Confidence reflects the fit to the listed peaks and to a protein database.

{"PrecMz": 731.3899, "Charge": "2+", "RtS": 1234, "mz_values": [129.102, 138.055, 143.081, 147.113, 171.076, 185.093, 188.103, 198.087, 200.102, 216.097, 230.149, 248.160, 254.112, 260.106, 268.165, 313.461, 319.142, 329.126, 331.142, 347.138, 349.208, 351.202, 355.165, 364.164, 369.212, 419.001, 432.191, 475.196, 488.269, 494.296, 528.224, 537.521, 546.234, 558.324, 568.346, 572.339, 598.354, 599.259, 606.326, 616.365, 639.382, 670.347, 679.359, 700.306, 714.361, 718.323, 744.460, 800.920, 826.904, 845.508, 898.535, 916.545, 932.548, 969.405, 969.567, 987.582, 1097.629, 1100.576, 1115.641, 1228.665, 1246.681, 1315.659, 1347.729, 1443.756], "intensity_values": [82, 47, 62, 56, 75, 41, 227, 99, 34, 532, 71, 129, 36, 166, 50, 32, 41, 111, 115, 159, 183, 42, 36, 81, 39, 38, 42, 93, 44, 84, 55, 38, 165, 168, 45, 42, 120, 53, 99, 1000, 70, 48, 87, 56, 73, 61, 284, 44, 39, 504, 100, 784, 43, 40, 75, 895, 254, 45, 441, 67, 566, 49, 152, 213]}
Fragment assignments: 147.113 (y1), 248.160 (y2), 349.208 (y3), 616.365 (y6), 744.460 (y7), 845.508 (y8), 916.545 (y9), 987.582 (y10), 494.296 (y10++), 1115.641 (y11), 558.324 (y11++), 1246.681 (y12), 1347.729 (y13), 216.097 (b2), 347.138 (b3), 475.196 (b4), 546.234 (b5), 718.323 (b7), 1315.659 (b13), 129.102 (y1-H2O), 230.149 (y2-H2O), 598.354 (y6-H2O), 898.535 (y9-H2O), 969.567 (y10-H2O), 1097.629 (y11-H2O), 1228.665 (y12-H2O), 198.087 (b2-H2O), 329.126 (b3-H2O), 528.224 (b5-H2O), 599.259 (b6-H2O), 700.306 (b7-H2O), 188.103 (a2), 319.142 (a3), 143.081 (AA internal), 200.102 (QA internal), 260.106 (MQ internal), 268.165 (PGI internal), 331.142 (MQA internal), 369.212 (PGIT internal), 432.191 (TMQA internal)
Shortlist:
1) NTMQAATKPGITTK - 99%
Mods: none; Chemical formula: C61H108N18O21S; Mass error: -0.3 ppm; Backbone bonds with an ion: 11 of 13; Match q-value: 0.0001; Source protein: Methionine aminopeptidase (map, P0A078); Residues: 24-37; Measured neutral mass: 1460.765 Da; Residues the ladder does not order: P9-I11

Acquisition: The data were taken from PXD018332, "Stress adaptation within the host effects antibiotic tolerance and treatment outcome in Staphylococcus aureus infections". This sample is of Staphylococcus aureus origin. Sample details: extract: insoluble protein fraction, trypsin digest. Digest: trypsin. The experiment used Q Exactive as its mass spectrometer.